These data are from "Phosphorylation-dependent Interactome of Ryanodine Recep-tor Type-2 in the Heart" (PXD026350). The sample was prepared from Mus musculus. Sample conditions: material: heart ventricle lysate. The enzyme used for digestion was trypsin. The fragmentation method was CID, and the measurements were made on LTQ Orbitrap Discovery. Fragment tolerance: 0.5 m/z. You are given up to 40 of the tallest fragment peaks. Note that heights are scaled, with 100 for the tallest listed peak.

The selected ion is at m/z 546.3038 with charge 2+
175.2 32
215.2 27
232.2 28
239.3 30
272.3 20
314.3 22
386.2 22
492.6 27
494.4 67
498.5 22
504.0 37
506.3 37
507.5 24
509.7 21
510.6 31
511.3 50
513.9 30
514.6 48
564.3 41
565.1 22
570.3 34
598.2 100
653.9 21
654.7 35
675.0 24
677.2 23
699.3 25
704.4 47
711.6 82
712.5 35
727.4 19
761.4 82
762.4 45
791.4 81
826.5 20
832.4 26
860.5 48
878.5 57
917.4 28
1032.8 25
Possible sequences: {"[Carbamidomethyl]-RSSPIYVGR": "90%"}
Chemical formula: C47H78N16O14; Error: +4.3 ppm; Intensity explained: 46%; Cleavages seen: 7 of 8; From protein: Protein-glutamine gamma-glutamyltransferase 2 (Tgm2, P21981); Protein's organism: Mus musculus; Precursor neutral mass: 1090.593 Da
Marked peaks: y(1) = 175.2 | y(2) = 232.2 | y(4) = 494.4 | y(6) = 704.4 | y(7) = 791.4 | y(8) = 878.5 | b(5) = 598.2 | b(6) = 761.4 | b(7) = 860.5 | b(8) = 917.4 | y(2)-NH3 = 215.2 | y(3)-NH3 = 314.3 | a(7) = 832.4 | b(6) isotope = 762.4